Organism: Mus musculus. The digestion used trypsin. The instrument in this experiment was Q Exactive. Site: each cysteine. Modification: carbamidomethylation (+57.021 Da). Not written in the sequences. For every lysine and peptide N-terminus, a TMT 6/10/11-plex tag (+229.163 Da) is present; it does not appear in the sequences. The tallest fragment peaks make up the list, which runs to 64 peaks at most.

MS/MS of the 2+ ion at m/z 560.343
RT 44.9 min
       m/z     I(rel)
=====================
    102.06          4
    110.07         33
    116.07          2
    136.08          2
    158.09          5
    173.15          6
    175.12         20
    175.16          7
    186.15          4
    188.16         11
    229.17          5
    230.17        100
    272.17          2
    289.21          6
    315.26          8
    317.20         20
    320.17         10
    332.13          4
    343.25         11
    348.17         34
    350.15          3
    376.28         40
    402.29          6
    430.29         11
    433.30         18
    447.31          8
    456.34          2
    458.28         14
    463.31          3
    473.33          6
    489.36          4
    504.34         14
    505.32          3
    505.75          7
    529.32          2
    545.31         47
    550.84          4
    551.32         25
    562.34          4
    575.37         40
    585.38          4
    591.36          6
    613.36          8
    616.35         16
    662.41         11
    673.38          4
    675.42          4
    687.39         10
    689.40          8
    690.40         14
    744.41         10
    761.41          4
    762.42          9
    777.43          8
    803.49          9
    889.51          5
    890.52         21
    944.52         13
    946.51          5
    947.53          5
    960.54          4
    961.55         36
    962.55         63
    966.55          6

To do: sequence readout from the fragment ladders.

Precursor at m/z 560.343 and 2+, hence neutral mass 1118.671 Da.

Here is the y series, read from the C-terminus and starting from water plus a proton (19.018):
y1 376.28: +357.26 = K(+229.16)
y2 433.30: +57.02 = G
y3 504.34: +71.04 = A
y4 575.37: +71.03 = A
y5 690.40: +115.03 = D
y6 803.49: +113.09 = L/I
Step from the last y ion to MH+: 316.19 = S with the terminal +229.16

b series, read from the N-terminus, beginning at a proton (1.007):
b1 317.20: +316.19 = S with the terminal +229.16
b2 430.29: +113.09 = L/I
b3 545.31: +115.02 = D
b4 616.35: +71.04 = A
b5 687.39: +71.04 = A
b6 744.41: +57.02 = G
Step from the last b ion to MH+ less water: 357.26 = K(+229.16)

Assigned peptide SLDAAGK, theoretical mass 1118.670 Da. The masses do not tell L from I, so that choice is not read from the ladders.

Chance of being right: 0.99
Annotated peaks: 230.17 (whole tag); 289.21 (a1); 317.20 (b1); 376.28 (y1); 402.29 (a2); 430.29 (b2); 433.30 (y2); 504.34 (y3); 545.31 (b3); 575.37 (y4); 616.35 (b4); 687.39 (b5); 690.40 (y5); 744.41 (b6); 803.49 (y6)